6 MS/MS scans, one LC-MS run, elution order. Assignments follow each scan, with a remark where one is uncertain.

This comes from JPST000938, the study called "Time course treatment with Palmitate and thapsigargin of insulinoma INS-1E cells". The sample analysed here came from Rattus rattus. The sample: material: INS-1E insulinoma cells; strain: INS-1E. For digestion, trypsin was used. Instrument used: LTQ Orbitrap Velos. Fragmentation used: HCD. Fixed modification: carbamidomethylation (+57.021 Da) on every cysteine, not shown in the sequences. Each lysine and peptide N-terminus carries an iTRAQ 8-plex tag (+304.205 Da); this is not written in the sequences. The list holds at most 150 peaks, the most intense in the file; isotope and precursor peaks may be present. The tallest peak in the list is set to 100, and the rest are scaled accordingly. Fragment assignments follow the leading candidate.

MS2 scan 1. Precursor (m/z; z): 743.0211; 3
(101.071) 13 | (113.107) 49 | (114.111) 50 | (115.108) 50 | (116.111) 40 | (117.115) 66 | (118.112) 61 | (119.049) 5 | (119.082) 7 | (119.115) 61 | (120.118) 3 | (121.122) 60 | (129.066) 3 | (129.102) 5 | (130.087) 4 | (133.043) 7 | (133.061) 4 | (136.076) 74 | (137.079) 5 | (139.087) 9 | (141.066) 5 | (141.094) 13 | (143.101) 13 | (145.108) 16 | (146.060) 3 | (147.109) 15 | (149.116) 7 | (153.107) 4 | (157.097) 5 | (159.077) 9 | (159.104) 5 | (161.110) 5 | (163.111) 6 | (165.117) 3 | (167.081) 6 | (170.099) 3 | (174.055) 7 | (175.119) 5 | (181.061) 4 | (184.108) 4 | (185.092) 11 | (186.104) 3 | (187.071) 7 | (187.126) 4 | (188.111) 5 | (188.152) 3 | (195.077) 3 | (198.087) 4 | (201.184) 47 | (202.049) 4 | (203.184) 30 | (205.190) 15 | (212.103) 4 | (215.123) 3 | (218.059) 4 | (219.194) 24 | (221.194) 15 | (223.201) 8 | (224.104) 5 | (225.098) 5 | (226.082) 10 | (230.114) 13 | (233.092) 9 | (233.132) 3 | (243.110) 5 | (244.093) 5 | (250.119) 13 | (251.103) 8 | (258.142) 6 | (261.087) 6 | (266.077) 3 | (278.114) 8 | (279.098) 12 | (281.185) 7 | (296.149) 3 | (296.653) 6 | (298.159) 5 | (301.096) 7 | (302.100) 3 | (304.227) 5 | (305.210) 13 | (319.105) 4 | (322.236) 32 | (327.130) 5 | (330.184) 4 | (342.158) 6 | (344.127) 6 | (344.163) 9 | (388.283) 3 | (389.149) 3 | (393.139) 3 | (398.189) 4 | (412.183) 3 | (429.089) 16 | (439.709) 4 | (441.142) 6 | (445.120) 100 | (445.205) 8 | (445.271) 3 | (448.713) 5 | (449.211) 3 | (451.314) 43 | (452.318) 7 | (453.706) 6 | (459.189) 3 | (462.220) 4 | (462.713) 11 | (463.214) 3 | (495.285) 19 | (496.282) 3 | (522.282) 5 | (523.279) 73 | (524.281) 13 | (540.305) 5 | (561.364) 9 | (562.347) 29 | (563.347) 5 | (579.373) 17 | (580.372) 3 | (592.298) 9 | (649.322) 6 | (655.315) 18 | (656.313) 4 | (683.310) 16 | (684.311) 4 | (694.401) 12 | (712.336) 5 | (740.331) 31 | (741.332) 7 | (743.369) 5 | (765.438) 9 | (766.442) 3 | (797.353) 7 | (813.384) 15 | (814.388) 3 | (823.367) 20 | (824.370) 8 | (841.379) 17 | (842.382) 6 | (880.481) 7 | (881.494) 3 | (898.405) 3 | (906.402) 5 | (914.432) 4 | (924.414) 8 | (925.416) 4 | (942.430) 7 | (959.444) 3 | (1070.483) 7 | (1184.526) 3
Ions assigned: y1 +K (451.314), y2 +Q (579.373), y3 +D (694.401), y4 +A (765.438), b1 +W(+31.99) (523.279), b2 +C (683.310), b3 +G (740.331), b4 +T (841.379), b5 +T (942.430), b6 +Q (1070.483), b7 +N (1184.526), y2-H2O (561.364), y2-NH3 (562.347), b4-H2O (823.367), b5-H2O (924.414), a1 (495.285), a2 (655.315), a3 (712.336), a4 (813.384), a5 (914.432), int CGT-H2O (301.096), int DAD (302.100), int CGT (319.105), int NYD (393.139), int TTQN (445.205), immonium Q (101.071), immonium C(cam) (133.043), immonium Y (136.076), cleaved tag (305.210), reporter ion (113.107), reporter ion (114.111), reporter ion (115.108), reporter ion (116.111), reporter ion (117.115), reporter ion (118.112), reporter ion (119.115), reporter ion (120.118), reporter ion (121.122), immonium Y M+1 (137.079), y1 M+1 (452.318), a1 M+1 (496.282), b1 M+1 (524.281), y2-NH3 M+1 (563.347), y2 M+1 (580.372), a2 M+1 (656.313), b2 M+1 (684.311), b3 M+1 (741.332), y4 M+1 (766.442), a4 M+1 (814.388), b4-H2O M+1 (824.370), b4 M+1 (842.382), b5-H2O M+1 (925.416)
Best hit: W(+31.99)CGTTQNYDADQK, probability 90%
Chemical formula: C80[13C]14H143N25[15N]2O33S | From protein: Fibronectin (Fn1, P04937) | Residues: 445-457 | Order not shown by the fragments: Y8-D9

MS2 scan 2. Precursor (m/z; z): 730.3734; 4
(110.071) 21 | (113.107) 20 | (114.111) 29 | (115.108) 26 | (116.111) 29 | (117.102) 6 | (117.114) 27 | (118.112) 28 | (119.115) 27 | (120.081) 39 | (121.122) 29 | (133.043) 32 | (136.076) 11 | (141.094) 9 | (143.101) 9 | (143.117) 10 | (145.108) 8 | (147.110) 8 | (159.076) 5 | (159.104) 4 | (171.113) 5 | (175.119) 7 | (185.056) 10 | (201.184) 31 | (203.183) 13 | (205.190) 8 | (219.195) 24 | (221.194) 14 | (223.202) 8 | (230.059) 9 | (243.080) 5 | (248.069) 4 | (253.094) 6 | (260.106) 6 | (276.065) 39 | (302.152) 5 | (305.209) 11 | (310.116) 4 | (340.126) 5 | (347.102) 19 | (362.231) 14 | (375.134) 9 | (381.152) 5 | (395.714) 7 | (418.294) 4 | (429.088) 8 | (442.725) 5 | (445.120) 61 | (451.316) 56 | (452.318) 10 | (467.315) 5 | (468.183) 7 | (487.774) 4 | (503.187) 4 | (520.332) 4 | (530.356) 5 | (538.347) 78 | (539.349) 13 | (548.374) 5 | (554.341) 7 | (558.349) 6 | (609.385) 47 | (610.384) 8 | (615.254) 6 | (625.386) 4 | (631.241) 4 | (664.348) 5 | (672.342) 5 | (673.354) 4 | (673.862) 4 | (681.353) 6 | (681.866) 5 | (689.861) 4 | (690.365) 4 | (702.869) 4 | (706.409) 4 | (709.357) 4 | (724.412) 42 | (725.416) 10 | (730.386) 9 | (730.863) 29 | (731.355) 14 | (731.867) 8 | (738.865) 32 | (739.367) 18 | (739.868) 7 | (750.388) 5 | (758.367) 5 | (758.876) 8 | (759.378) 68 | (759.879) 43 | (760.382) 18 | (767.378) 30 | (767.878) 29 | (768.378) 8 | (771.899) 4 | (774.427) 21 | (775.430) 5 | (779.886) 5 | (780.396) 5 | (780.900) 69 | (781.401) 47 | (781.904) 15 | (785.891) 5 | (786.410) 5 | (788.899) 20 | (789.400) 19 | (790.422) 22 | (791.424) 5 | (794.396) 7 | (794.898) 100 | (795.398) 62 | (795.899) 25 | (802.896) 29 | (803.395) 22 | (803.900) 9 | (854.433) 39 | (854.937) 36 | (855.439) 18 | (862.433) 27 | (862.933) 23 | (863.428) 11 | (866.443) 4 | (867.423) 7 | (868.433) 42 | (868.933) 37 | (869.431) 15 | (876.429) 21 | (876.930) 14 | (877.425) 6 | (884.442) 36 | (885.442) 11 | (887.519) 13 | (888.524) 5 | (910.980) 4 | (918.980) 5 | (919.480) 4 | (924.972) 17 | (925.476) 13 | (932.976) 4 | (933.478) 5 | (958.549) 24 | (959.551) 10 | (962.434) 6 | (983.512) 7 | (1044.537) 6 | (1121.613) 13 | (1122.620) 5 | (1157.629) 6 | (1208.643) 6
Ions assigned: y1 +K (451.316), y2 +S (538.347), y3 +A (609.385), y4 +D (724.412), y5 +C (884.442), y5 2+ (442.725), y6 +V (983.512), b1 +G (362.231), b3 +PV (558.349), b5 +TD (774.427), b6 +L (887.519), b7 +A (958.549), b8 +Y (1121.613), b9 +S (1208.643), b10 2+ +H(+15.99) (681.353), b11 2+ +D (738.865), b12 2+ +G (767.378), b13 2+ +A (802.896), b14 2+ +F (876.429), b15 2+ +L (932.976), y2-H2O (520.332), y4-H2O (706.409), y5-NH3 (867.423), b10-H2O 2+ (672.342), b12-H2O 2+ (758.367), a3 (530.356), int CDA (347.102), int VCD (375.134), immonium H (110.071), immonium C(cam) (133.043), immonium Y (136.076), cleaved tag (305.209), reporter ion (113.107), reporter ion (114.111), reporter ion (115.108), reporter ion (116.111), reporter ion (117.102), reporter ion (117.114), reporter ion (118.112), reporter ion (119.115), reporter ion (121.122), y1 M+1 (452.318), y2 M+1 (539.349), y3 M+1 (610.384), b10 2+ M+1 (681.866), y4 M+1 (725.416), b11 2+ M+1 (739.367), b11 2+ M+2 (739.868), b12-H2O 2+ M+1 (758.876), b12 2+ M+1 (767.878), b12 2+ M+2 (768.378), b5 M+1 (775.430), b13 2+ M+1 (803.395), b13 2+ M+2 (803.900), b14 2+ M+1 (876.930), b14 2+ M+2 (877.425), y5 M+1 (885.442), b6 M+1 (888.524), b15 2+ M+1 (933.478), b7 M+1 (959.551), b8 M+1 (1122.620)
Best hit: GPVTDLAYSH(+15.99)DGAFLAVCDASK, probability 70%; or anything else, probability 30%

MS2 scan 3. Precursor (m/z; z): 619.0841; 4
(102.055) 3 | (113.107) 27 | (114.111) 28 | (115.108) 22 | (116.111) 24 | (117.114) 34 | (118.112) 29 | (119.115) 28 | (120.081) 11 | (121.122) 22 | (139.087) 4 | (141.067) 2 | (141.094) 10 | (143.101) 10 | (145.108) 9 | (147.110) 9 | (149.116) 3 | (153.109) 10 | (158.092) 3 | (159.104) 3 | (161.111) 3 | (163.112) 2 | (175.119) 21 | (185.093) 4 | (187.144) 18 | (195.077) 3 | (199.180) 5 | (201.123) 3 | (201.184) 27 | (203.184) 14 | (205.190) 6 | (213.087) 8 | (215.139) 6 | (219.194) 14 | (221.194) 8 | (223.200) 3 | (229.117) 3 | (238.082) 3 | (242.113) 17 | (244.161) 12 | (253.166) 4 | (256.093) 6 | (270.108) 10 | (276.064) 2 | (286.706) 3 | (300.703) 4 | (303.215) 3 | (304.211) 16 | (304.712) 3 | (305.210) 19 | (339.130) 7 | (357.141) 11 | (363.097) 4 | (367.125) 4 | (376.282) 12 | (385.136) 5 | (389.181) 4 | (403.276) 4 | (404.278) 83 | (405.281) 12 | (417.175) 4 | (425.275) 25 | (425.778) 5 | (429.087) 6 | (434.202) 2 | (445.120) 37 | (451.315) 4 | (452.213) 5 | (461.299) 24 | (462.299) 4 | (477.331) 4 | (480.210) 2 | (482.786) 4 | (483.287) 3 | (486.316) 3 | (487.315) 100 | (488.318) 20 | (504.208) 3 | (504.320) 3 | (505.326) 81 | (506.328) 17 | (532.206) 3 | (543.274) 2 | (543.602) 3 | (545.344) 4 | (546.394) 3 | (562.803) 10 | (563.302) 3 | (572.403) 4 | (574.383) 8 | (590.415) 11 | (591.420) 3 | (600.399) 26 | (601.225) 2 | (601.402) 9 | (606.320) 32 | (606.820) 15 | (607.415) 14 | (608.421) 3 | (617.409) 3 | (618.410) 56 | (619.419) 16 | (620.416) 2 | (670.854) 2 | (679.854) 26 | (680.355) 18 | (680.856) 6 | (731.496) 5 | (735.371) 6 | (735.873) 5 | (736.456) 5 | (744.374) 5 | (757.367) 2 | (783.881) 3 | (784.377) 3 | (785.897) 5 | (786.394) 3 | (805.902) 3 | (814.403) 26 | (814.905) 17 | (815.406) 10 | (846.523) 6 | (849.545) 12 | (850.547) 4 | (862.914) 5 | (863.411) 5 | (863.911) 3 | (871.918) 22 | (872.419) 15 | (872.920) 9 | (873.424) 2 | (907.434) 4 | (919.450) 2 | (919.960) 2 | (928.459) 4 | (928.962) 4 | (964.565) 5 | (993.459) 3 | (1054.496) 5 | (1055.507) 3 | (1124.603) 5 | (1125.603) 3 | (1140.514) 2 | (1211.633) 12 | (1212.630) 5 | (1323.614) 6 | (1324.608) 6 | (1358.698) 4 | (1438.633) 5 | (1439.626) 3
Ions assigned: y1 +R (175.119), y2 +K (607.415), y2 2+ (304.211), y3 +E (736.456), y4 +L (849.545), y4 2+ (425.275), y5 +D (964.565), y5 2+ (482.786), y6 +C (1124.603), y6 2+ (562.803), y7 +S (1211.633), y7 2+ (606.320), y8 +F (1358.698), y8 2+ (679.854), y9 2+ +E (744.374), y10 2+ +T(-18.01) (785.897), y11 2+ +G (814.403), y11 3+ (543.274), y12 2+ +D (871.918), y13 2+ +L (928.459), b1 +V (404.278), b2 +T (505.326), b4 +LL (731.496), b5 +D (846.523), y1-NH3 (158.092), y8-H2O 2+ (670.854), y9-H2O 2+ (735.371), y12-H2O 2+ (862.914), y13-H2O 2+ (919.450), b2-H2O (487.315), b3-H2O (600.399), a1 (376.282), a2 (477.331), a3 (590.415), int GT(-18.01) (141.067), int T(-18.01)E-CO (185.093), int TL-CO (187.144), int T(-18.01)E-H2O (195.077), int LD-CO (201.123), int T(-18.01)E (213.087), int TL (215.139), int LD (229.117), int DGT(-18.01)-H2O (238.082), int DGT(-18.01) (256.093), int GT(-18.01)E (270.108), int CD (276.064), int SCD (363.097), int DGT(-18.01)E (385.136), int GT(-18.01)EF (417.175), immonium E (102.055), cleaved tag (305.210), reporter ion (113.107), reporter ion (114.111), reporter ion (115.108), reporter ion (116.111), reporter ion (117.114), reporter ion (118.112), reporter ion (119.115), reporter ion (121.122), y2 2+ M+1 (304.712), b1 M+1 (405.281), y4 2+ M+1 (425.778), y5 2+ M+1 (483.287), b2-H2O M+1 (488.318), b2 M+1 (506.328), y11 3+ M+1 (543.602), y6 2+ M+1 (563.302), a3 M+1 (591.420), b3-H2O M+1 (601.402), y7 2+ M+1 (606.820), y2 M+1 (608.421), y8 2+ M+1 (680.355), y8 2+ M+2 (680.856), y9-H2O 2+ M+1 (735.873), y10 2+ M+1 (786.394), y11 2+ M+1 (814.905), y11 2+ M+2 (815.406), y4 M+1 (850.547), y12-H2O 2+ M+1 (863.411), y12-H2O 2+ M+2 (863.911), y12 2+ M+1 (872.419), y12 2+ M+2 (872.920), y12 2+ M+3 (873.424), y13-H2O 2+ M+1 (919.960), y13 2+ M+1 (928.962), y6 M+1 (1125.603), y7 M+1 (1212.630)
Best hit: VTLLDGT(-18.01)EFSCDLEKR, probability 70%; or VTLLDGTE(-18.01)FSCDLEKR, probability 15%
The site of the modification is ambiguous.
From protein: Erythrocyte membrane protein band 4.1-like 2 (Epb41l2, A0A0G2K162) | Residues: 217-232

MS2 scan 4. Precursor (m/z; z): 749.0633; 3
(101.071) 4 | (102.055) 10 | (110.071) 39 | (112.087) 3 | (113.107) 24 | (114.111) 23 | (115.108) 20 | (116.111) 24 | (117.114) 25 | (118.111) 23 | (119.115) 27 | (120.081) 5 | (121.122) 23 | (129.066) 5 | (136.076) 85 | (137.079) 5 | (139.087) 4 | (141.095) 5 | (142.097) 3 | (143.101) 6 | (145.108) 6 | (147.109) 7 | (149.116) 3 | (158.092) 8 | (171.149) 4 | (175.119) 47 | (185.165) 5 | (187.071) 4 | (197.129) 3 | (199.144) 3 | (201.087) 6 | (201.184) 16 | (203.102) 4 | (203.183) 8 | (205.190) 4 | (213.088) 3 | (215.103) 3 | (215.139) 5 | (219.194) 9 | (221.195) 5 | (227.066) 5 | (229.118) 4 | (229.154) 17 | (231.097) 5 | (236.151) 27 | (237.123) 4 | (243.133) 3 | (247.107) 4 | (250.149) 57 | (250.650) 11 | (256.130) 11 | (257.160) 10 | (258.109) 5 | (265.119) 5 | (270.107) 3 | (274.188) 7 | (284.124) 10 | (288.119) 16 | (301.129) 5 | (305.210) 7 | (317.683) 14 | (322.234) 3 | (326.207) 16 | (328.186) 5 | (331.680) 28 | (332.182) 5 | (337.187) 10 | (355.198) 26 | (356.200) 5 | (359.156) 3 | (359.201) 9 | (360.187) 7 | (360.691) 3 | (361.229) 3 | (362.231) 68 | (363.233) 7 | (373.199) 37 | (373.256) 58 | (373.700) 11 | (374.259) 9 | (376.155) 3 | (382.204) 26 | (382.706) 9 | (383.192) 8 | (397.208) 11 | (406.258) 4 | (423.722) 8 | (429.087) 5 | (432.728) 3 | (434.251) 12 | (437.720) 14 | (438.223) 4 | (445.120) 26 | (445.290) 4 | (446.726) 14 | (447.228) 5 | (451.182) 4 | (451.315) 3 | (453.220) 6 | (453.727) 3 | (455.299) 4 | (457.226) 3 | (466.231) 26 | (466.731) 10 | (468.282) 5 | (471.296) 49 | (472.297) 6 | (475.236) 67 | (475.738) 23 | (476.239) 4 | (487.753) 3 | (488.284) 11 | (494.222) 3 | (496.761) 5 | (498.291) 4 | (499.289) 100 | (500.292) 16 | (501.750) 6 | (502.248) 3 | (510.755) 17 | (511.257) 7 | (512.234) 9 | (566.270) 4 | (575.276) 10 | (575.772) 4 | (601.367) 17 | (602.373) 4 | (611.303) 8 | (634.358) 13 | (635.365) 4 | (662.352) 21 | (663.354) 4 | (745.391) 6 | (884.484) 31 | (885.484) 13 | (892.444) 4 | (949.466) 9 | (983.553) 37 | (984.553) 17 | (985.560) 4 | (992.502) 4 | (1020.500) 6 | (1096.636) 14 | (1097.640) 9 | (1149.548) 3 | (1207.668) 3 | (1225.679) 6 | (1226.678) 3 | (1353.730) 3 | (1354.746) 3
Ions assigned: y1 +R (175.119), y2 +V (274.188), y3 +V (373.256), y4 +D (488.284), y5 +L (601.367), y8 +DS(-18.01)V (884.484), y9 +V (983.553), y10 +L (1096.636), y11 +E (1225.679), y13 +GA (1353.730), b1 +G (362.231), b2 +H (499.289), b2 2+ (250.149), b3 +Y (662.352), b3 2+ (331.680), b4 2+ +T (382.204), b5 +E (892.444), b5 2+ (446.726), b6 +G (949.466), b6 2+ (475.236), b7 +A (1020.500), b7 2+ (510.755), b8 +E (1149.548), b8 2+ (575.276), y1-NH3 (158.092), y2-NH3 (257.160), y11-H2O (1207.668), b4-H2O (745.391), b4-H2O 2+ (373.199), b5-H2O 2+ (437.720), b6-H2O 2+ (466.231), b7-H2O 2+ (501.750), b8-H2O 2+ (566.270), a2 (471.296), a3 (634.358), a7 (992.502), int GA-CO (101.071), int GA (129.066), int VV-CO (171.149), int EG (187.071), int VV (199.144), int AE (201.087), int TE-CO (203.102), int TE-H2O (213.088), int VD (215.103), int EL-CO (215.139), int LD (229.118), int TE (231.097), int YT-CO (237.123), int EL (243.133), int YT-H2O (247.107), int EGA (258.109), int YT (265.119), int TEG-H2O (270.107), int VDS(-18.01) (284.124), int TEG (288.119), int HY (301.129), int LVD (328.186), int TEGA (359.156), int VDS(-18.01)V (383.192), int LVDS(-18.01) (397.208), int YTEG (451.182), int ELVD (457.226), immonium E (102.055), immonium H (110.071), immonium R-NH3 (112.087), immonium Y (136.076), cleaved tag (305.210), reporter ion (113.107), reporter ion (114.111), reporter ion (115.108), reporter ion (116.111), reporter ion (117.114), reporter ion (118.111), reporter ion (119.115), reporter ion (121.122), immonium Y M+1 (137.079), b2 2+ M+1 (250.650), b3 2+ M+1 (332.182), b1 M+1 (363.233), b4-H2O 2+ M+1 (373.700), y3 M+1 (374.259), b4 2+ M+1 (382.706), b5-H2O 2+ M+1 (438.223), b5 2+ M+1 (447.228), b6-H2O 2+ M+1 (466.731), a2 M+1 (472.297), b6 2+ M+1 (475.738), b6 2+ M+2 (476.239), b2 M+1 (500.292), b7-H2O 2+ M+1 (502.248), b7 2+ M+1 (511.257), b8 2+ M+1 (575.772), y5 M+1 (602.373), a3 M+1 (635.365), b3 M+1 (663.354), y8 M+1 (885.484), y9 M+1 (984.553), y9 M+2 (985.560), y10 M+1 (1097.640), y11 M+1 (1226.678), y13 M+1 (1354.746)
Best hit: GHYTEGAELVDS(-18.01)VLDVVR, probability 50%; or GHYTEGAELVD(-18.01)SVLDVVR, probability 40%
The site of the modification is ambiguous.

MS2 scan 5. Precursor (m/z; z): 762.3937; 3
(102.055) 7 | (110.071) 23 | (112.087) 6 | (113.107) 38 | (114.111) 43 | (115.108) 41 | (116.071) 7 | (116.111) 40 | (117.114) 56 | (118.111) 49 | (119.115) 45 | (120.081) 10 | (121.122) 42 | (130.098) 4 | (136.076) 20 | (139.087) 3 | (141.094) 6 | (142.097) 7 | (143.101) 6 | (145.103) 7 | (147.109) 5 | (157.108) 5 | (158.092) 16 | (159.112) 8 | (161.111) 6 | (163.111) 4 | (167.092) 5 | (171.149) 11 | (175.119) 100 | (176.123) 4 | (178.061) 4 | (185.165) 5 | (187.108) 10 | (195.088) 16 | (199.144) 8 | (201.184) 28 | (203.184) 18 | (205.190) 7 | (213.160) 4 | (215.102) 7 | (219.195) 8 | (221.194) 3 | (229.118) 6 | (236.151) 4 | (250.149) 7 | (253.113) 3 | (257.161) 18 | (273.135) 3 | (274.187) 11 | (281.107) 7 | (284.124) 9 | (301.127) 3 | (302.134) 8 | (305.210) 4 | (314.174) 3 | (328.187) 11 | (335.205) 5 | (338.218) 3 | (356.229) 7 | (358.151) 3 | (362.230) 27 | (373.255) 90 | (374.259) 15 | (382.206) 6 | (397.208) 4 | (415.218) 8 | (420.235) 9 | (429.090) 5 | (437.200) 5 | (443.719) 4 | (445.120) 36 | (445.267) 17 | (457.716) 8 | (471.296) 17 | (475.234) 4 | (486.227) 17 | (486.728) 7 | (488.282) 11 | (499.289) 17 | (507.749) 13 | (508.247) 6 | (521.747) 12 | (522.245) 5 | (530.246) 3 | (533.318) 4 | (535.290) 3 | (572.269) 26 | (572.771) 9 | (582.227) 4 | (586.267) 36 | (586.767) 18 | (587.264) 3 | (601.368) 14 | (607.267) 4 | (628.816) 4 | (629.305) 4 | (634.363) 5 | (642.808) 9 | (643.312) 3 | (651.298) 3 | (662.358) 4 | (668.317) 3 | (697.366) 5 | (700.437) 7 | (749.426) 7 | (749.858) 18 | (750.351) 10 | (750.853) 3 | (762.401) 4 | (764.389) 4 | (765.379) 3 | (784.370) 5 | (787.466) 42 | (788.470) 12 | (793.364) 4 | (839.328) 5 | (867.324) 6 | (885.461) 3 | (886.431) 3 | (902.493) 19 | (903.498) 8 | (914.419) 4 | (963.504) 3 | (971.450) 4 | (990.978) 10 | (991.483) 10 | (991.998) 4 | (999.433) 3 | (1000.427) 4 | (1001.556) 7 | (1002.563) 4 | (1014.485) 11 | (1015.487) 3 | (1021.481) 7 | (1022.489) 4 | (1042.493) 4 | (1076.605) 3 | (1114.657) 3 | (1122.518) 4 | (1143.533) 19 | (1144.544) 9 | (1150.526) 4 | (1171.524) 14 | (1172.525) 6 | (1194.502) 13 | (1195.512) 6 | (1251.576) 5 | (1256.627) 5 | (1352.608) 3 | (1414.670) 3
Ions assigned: y1 +R (175.119), y2 +V (274.187), y3 +V (373.255), y4 +D (488.282), y5 +L (601.368), y6 +V (700.437), y7 +S (787.466), y8 +D (902.493), y9 +V (1001.556), y10 +L (1114.657), b1 +G (362.230), b2 +H (499.289), b2 2+ (250.149), b3 +Y (662.358), b4 2+ +T (382.206), b5 +E(+21.98) (914.419), b5 2+ (457.716), b6 +G (971.450), b6 2+ (486.227), b7 +A (1042.493), b7 2+ (521.747), b8 +E (1171.524), b8 2+ (586.267), b9 2+ +L (642.808), b11 2+ +VD (749.858), b12 2+ +S (793.364), y1-H2O (157.108), y1-NH3 (158.092), y2-NH3 (257.161), y3-NH3 (356.229), y8-NH3 (885.461), b12-H2O 2+ (784.370), a2 (471.296), a3 (634.363), a5 (886.431), a7 (1014.485), a8 (1143.533), parent 3+ (762.401), int SV-CO (159.112), int VV-CO (171.149), int LV-CO (185.165), int SV (187.108), int VV (199.144), int LV (213.160), int VD (215.102), int LD (229.118), int HY-CO (273.135), int VDS-H2O (284.124), int HY (301.127), int VDS (302.134), int AEL (314.174), int LVD (328.187), int LVDS (415.218), immonium E (102.055), immonium H (110.071), immonium R-NH3 (112.087), immonium Y (136.076), cleaved tag (305.210), reporter ion (113.107), reporter ion (114.111), reporter ion (115.108), reporter ion (116.111), reporter ion (117.114), reporter ion (118.111), reporter ion (119.115), reporter ion (121.122), y1 M+1 (176.123), y3 M+1 (374.259), b6 2+ M+1 (486.728), b7 2+ M+1 (522.245), b8 2+ M+1 (586.767), b8 2+ M+2 (587.264), b9 2+ M+1 (643.312), b11 2+ M+1 (750.351), b11 2+ M+2 (750.853), y7 M+1 (788.470), y8 M+1 (903.498), y9 M+1 (1002.563), a7 M+1 (1015.487), a8 M+1 (1144.544), b8 M+1 (1172.525)
Best hit: GHYTEGAELVDSVLDVVR with a sodium ion in place of a proton (+21.982 Da); the site is not settled, probability 90%

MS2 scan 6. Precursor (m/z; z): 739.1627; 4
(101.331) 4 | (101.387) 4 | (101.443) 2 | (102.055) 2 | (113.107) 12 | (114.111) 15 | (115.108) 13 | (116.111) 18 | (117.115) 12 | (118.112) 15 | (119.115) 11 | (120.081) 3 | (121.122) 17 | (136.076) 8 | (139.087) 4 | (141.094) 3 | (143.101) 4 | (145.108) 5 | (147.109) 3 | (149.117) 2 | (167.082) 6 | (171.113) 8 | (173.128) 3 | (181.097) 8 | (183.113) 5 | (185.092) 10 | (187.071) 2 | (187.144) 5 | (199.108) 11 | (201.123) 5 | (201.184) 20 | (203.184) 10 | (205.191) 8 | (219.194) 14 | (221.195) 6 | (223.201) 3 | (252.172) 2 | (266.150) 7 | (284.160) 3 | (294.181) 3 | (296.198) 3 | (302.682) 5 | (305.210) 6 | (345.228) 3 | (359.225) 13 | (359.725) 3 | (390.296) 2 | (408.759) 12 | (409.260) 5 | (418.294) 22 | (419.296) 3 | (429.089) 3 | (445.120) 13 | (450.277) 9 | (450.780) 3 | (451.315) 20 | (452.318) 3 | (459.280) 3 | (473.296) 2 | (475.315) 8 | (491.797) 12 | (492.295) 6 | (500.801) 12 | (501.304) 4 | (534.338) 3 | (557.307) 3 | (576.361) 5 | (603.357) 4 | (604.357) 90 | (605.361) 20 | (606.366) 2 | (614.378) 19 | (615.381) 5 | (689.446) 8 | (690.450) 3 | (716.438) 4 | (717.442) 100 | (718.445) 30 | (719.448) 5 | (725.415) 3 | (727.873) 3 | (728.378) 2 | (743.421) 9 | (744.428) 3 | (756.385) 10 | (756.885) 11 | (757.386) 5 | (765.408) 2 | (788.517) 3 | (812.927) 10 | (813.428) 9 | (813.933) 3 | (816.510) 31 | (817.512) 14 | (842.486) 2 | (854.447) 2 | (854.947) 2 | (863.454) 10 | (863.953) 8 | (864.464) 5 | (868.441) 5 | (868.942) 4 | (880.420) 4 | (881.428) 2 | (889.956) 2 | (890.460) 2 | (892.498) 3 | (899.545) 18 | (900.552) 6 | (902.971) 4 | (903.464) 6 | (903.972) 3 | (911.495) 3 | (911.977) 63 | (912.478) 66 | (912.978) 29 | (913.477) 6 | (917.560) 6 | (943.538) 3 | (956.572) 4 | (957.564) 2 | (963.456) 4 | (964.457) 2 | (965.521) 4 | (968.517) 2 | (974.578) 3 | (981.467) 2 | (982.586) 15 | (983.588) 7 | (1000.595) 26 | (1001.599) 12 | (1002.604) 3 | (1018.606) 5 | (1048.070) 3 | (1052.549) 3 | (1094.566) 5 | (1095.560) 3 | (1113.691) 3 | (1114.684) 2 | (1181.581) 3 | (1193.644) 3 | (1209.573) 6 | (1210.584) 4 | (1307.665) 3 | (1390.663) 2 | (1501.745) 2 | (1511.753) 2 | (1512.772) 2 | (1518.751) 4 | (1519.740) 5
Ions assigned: y1 +K (451.315), y2 +Y (614.378), y3 +E (743.421), y4 +V (842.486), y5 +T (943.538), y6 +E(+21.98) (1094.566), y7 +V (1193.644), y8 +N (1307.665), y9 2+ +F (727.873), y10 +G (1511.753), y10 2+ (756.385), y11 2+ +I (812.927), y12 2+ +T (863.454), y13 2+ +P (911.977), y14 2+ +I (968.517), b1 +L (418.294), b2 +G (475.315), b3 +E (604.357), b4 +I (717.442), b5 +V (816.510), b6 +T (917.560), b7 +T (1018.606), y3-H2O (725.415), y12-H2O 2+ (854.447), y13-H2O 2+ (902.971), y13-NH3 2+ (903.464), b6-H2O (899.545), b7-H2O (1000.595), b8-H2O (1113.691), a1 (390.296), a3 (576.361), a4 (689.446), a5 (788.517), int IG (171.113), int VT-CO (173.128), int PT-H2O (181.097), int VT-H2O (183.113), int GE (187.071), int PT (199.108), int VT (201.123), immonium E (102.055), immonium Y (136.076), cleaved tag (305.210), reporter ion (113.107), reporter ion (114.111), reporter ion (115.108), reporter ion (116.111), reporter ion (117.115), reporter ion (118.112), reporter ion (119.115), reporter ion (121.122), b1 M+1 (419.296), y1 M+1 (452.318), b3 M+1 (605.361), b3 M+2 (606.366), y2 M+1 (615.381), a4 M+1 (690.450), b4 M+1 (718.445), b4 M+2 (719.448), y9 2+ M+1 (728.378), y3 M+1 (744.428), y10 2+ M+1 (756.885), y10 2+ M+2 (757.386), y11 2+ M+1 (813.428), y11 2+ M+2 (813.933), b5 M+1 (817.512), y12-H2O 2+ M+1 (854.947), y12 2+ M+1 (863.953), y12 2+ M+2 (864.464), b6-H2O M+1 (900.552), y13-NH3 2+ M+1 (903.972), y13 2+ M+1 (912.478), y13 2+ M+2 (912.978), y13 2+ M+3 (913.477), b7-H2O M+1 (1001.599), b7-H2O M+2 (1002.604), y6 M+1 (1095.560), b8-H2O M+1 (1114.684), y10 M+1 (1512.772)
Best hit: LGEIVTTIPTIGFNVETVEYK + a sodium ion in place of a proton (+21.982 Da) (site open), probability 90%